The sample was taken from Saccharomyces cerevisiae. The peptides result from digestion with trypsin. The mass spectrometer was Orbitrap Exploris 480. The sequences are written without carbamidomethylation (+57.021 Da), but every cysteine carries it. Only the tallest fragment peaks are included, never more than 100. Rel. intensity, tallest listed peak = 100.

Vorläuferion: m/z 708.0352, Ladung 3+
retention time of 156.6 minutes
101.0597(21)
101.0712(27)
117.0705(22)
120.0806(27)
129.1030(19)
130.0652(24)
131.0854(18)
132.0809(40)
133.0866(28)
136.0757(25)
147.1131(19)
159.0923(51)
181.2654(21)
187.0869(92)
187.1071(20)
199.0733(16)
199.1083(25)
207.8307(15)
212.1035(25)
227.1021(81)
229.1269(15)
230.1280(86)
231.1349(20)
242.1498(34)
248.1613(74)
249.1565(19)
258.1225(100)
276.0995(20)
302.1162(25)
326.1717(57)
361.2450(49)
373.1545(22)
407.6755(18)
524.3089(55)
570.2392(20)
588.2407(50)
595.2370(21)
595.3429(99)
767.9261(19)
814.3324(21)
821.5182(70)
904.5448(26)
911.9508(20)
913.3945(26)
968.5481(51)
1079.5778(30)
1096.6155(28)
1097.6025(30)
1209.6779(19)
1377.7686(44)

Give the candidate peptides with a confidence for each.
AWDTNPEVLQM(+15.99)LIAYITK [0.99]

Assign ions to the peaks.
258.1225 -> b2 | 595.3429 -> y5 | 230.1280 -> a2 | 227.1021 -> PE internal | 248.1613 -> y2 | 821.5182 -> y7 | 326.1717 -> PEV internal | 524.3089 -> y4 | 968.5481 -> y8 | 159.0923 -> Imm-W | 588.2407 -> b5 | 361.2450 -> y3 | 242.1498 -> LQ internal | 1079.5778 -> y9-17 | 1096.6155 -> y9 | 101.0712 -> Imm-Q | 913.3945 -> b8 | 904.5448 -> y8-64 | 199.1083 -> PE-28 internal | 302.1162 -> WD internal | 212.1035 -> NP internal | 136.0757 -> Imm-Y | 373.1545 -> b3 | 814.3324 -> b7 | 231.1349 -> y2-17 | 276.0995 -> QM(+15.99) internal | 570.2392 -> b5-18 | 1209.6779 -> y10 | 129.1030 -> y1-18 | 767.9261 -> y13^2 | 147.1131 -> y1

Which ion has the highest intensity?
The peak at m/z 258.1225 is b2: the first 2 residues (AW), charge 1+.

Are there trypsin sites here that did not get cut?
None present.

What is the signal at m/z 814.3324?
The peak at m/z 814.3324 is b7: the first 7 residues (AWDTNPE), charge 1+.

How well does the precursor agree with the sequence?
The calculated m/z comes out at 708.0345, for an error of +1.0 ppm.